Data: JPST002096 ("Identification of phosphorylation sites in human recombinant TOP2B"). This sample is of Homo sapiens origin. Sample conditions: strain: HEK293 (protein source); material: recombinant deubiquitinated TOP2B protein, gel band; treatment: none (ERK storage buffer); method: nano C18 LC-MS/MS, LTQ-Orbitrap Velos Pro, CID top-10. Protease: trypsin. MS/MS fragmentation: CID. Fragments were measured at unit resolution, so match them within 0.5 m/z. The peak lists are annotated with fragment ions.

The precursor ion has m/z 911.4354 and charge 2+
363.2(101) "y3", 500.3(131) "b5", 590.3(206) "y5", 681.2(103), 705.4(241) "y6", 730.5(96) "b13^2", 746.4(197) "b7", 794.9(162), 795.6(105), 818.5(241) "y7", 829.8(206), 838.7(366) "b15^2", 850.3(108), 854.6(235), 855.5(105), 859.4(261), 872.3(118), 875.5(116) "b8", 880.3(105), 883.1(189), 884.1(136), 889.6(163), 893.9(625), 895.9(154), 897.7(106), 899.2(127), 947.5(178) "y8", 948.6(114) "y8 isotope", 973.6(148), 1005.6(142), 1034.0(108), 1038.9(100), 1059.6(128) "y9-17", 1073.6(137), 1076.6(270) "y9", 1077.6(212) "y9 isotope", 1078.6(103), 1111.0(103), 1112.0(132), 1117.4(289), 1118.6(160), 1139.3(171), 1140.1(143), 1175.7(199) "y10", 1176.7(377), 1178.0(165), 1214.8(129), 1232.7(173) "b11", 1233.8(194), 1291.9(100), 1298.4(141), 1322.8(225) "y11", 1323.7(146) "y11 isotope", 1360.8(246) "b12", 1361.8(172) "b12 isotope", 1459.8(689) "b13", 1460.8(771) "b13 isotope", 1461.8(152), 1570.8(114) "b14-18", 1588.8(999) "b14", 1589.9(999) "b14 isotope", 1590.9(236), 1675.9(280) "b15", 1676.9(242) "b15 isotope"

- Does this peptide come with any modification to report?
  None.

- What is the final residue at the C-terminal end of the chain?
  Residue: glutamine (Q).

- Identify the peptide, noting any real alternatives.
  EDLAAFVEELDKVESQ
P(correct): 0.99

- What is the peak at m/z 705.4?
  The peak at m/z 705.4 belongs to y6, i.e. the last 6 residues (DKVESQ), charge 1+.

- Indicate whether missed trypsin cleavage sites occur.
  n = 1; after K12.

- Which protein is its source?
  DNA topoisomerase 2-beta (TOP2B, Q02880), residues 1187 to 1202.